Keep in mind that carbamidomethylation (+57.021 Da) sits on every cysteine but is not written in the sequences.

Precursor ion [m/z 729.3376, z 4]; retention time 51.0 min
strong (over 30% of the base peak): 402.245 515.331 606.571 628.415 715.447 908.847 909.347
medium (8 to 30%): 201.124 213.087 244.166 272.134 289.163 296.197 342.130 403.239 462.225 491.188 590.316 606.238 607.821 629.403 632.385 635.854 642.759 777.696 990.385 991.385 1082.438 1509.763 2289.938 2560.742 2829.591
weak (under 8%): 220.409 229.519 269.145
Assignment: CCTK(ac)PESERMPCTEDYLSLILNR (tentative)
Observed mass: 2913.321 Da
Peak labels:
y6	715.45
y4	515.33
y3	402.25
y5	628.42
y2	289.16
y2-NH3	272.13

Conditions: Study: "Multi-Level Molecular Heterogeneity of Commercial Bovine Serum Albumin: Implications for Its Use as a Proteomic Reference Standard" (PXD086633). The sample was obtained from Bos taurus. The sample: material: commercial serum albumin preparation; commercial source: Amersham/GE Healthcare; extract: reduced, carbamidomethylated, trypsin digest. The digesting enzyme was trypsin. Recorded with HCD fragmentation (instrument: Q Exactive).